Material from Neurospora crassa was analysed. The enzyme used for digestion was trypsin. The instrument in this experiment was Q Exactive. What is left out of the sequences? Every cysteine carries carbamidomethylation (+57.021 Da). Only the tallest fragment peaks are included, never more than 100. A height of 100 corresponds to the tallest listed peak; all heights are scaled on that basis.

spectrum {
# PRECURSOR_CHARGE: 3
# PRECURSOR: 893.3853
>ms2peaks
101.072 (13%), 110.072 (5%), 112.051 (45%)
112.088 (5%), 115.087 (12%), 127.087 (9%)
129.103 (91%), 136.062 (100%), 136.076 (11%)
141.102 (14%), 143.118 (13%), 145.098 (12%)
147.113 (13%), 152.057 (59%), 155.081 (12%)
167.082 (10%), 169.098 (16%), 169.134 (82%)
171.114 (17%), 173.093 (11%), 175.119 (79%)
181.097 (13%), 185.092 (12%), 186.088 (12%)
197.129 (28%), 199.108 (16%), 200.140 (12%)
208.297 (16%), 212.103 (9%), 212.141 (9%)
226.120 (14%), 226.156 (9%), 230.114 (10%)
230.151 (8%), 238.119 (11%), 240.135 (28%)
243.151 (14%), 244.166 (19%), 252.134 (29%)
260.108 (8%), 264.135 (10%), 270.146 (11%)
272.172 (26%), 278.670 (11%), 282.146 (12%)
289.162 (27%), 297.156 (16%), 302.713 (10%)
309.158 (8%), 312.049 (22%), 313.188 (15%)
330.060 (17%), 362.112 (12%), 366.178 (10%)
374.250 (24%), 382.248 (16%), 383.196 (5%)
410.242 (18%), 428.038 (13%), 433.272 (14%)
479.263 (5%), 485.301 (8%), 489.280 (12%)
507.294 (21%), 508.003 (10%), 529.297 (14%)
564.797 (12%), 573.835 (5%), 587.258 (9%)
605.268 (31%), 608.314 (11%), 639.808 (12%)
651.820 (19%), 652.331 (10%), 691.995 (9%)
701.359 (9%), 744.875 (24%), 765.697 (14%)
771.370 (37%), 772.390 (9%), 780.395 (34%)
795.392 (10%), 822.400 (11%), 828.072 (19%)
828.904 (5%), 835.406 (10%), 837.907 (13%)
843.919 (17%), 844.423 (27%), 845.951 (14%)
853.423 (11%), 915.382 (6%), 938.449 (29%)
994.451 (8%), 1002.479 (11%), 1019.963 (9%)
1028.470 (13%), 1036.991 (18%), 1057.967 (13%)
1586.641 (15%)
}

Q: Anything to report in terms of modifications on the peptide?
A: Yes. What should be reported: phosphorylation on S3 and phosphorylation on S6.

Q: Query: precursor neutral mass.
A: Result 2677.134 Da; calc: (m/z − 1.00728) × 3.

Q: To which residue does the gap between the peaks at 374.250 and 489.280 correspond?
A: Taking the difference yields 115.030, in agreement with aspartate (D), residue mass 115.027.

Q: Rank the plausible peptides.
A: GLS[Phospho]GLS[Phospho]QSNDASVSSPAAERDDAKR
Assignment confidence: 98%

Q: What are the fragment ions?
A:
175.119: y1+
780.395: y15++
938.449: y18++
240.135: b3-H3PO4+
374.250: y3+
744.875: y14++
651.820: y12++
1036.991: y20-H3PO4++
410.242: b5-H3PO4+
171.114: b2+
297.156: b4-H3PO4+
143.118: a2+
101.072: imm Q
837.907: y16++
489.280: y4+
564.797: y10++
608.314: y11++
1002.479: y19++
701.359: y13++
828.904: y16-H2O++
112.088: imm R-NH3

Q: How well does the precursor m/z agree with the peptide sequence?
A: Calculated m/z: 893.3867; error: -1.5 ppm.

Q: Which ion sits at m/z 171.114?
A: m/z 171.114 is assigned as b2+, that is, the first 2 residues (GL), charge 1+.